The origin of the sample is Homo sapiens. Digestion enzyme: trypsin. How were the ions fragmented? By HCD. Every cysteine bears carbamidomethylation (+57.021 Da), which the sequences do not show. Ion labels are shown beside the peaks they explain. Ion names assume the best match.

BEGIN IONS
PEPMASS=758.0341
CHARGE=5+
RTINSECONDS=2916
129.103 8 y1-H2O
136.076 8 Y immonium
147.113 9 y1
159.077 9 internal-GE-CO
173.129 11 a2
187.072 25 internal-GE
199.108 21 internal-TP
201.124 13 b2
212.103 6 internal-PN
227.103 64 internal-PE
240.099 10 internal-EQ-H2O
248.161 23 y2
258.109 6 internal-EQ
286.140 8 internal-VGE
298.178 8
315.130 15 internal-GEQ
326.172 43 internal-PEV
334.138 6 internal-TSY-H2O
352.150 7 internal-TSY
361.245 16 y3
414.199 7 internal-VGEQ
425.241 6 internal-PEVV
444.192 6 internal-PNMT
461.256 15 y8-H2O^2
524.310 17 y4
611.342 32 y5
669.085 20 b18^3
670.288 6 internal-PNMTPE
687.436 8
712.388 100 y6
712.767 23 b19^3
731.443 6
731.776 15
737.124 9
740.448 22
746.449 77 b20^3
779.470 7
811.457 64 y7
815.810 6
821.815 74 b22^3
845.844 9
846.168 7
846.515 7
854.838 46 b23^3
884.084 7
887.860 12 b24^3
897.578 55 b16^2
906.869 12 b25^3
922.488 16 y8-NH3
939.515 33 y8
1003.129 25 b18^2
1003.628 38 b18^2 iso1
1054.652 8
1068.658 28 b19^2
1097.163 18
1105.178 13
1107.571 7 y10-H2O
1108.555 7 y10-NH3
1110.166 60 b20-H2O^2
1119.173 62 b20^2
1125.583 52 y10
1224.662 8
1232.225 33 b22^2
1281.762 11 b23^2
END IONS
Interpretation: TVIPRKVVGKFSIRLVPNMTPEVVGEQVTSYLTK [firm, 99%]
PTMs: none; Molecular formula: C172H289N45O48S; Monoisotopic mass: 3785.1277 Da; Share of listed intensity explained: 89%; Backbone bonds with an ion: 17 of 33; Source protein: Cytosolic non-specific dipeptidase (CNDP2, Q96KP4); Location: 330-363